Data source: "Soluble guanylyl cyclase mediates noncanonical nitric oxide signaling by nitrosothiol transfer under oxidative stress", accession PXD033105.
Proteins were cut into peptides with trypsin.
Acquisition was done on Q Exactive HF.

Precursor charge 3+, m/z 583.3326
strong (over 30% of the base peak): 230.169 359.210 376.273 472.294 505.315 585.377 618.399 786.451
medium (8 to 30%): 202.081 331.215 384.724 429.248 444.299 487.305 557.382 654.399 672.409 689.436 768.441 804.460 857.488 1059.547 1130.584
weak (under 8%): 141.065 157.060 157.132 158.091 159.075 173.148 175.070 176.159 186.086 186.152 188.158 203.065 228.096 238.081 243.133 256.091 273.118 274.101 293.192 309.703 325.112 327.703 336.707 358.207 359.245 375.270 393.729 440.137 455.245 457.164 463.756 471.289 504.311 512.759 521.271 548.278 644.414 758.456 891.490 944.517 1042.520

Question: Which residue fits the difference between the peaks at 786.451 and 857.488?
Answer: The interval measures 71.037 and matches alanine (A), residue mass 71.037.

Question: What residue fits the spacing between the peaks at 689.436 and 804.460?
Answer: The distance between the peaks is 115.024, which fits the residue mass of aspartate (D), 115.027.

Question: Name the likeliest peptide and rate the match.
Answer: (tmt)-ELISNASDALEK(tmt) (0.99)

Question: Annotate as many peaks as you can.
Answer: 376.273 is y1 +K(tmt) | 505.315 is y2 +E | 618.399 is y3 +L | 309.703 is y3++ | 689.436 is y4 +A | 804.460 is y5 +D | 891.490 is y6 +S | 359.210 is b1 +(tmt)-E | 472.294 is b2 +L | 585.377 is b3 +I | 672.409 is b4 +S | 786.451 is b5 +N | 857.488 is b6 +A | 944.517 is b7 +S | 1059.547 is b8 +D | 1130.584 is b9 +A | 359.245 is y1-NH3 | 487.305 is y2-H2O | 336.707 is y4-NH3++ | 393.729 is y5-H2O++ | 654.399 is b4-H2O | 768.441 is b5-H2O | 1042.520 is b8-NH3 | 331.215 is a1 | 444.299 is a2 | 557.382 is a3 | 644.414 is a4 | 758.456 is a5 | 141.065 is internal AS-H2O | 158.091 is internal NA-CO | 159.075 is internal AS | 175.070 is internal SD-CO | 186.086 is internal NA | 202.081 is internal SN | 203.065 is internal SD | 243.133 is internal LE | 256.091 is internal ASD-H2O | 273.118 is internal SNA | 274.101 is internal ASD | 230.169 is tag ion

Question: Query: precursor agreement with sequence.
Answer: m/z (calc) = 583.3329; error = -0.5 ppm.